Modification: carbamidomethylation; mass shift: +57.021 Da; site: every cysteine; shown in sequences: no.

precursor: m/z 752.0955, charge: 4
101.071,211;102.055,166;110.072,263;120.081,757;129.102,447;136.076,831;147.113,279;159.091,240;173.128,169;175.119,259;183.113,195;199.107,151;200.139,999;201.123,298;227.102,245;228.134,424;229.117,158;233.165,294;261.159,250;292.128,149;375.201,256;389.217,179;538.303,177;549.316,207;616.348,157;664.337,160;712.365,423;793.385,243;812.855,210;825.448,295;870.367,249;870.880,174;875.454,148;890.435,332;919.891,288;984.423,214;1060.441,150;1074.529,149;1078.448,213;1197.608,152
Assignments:
y1 +R	175.119
y4 +FVQ	549.316
y5 +D	664.337
y6 +E	793.385
y7 +P	890.435
y13²⁺	812.855
y14²⁺ +D	870.367
y15²⁺ +V	919.891
y16²⁺ +E	984.423
y18²⁺ +ST	1078.448
b2 +NI	228.134
b3 +F	375.201
b5 +LQ	616.348
a2	200.139
TP internal	199.107
EV-CO internal	201.123
PE internal	227.102
EV internal	229.117
IF-CO internal	233.165
IF internal	261.159
QY internal	292.128
FLQ internal	389.217
Imm-Q	101.071
Imm-E	102.055
Imm-H	110.072
Imm-F	120.081
Imm-Y	136.076
Best candidate: NIFLQYASTEVDGEHYM(+15.99)TPEDFVQR (0.99)
Mods: oxidation on M17
Chemical formula: C133H193N33O45S
Precursor mass error: -0.7 ppm
Bond coverage: 13 of 24
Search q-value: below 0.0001
Species: Mus musculus

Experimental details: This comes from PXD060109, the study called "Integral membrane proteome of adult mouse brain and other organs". The biological source of the sample is Mus musculus. Sample details: genotype: wild type; material: lung; extract: integral membrane fraction (carbonate-extracted); time: adult. Peptides were produced with trypsin as the protease.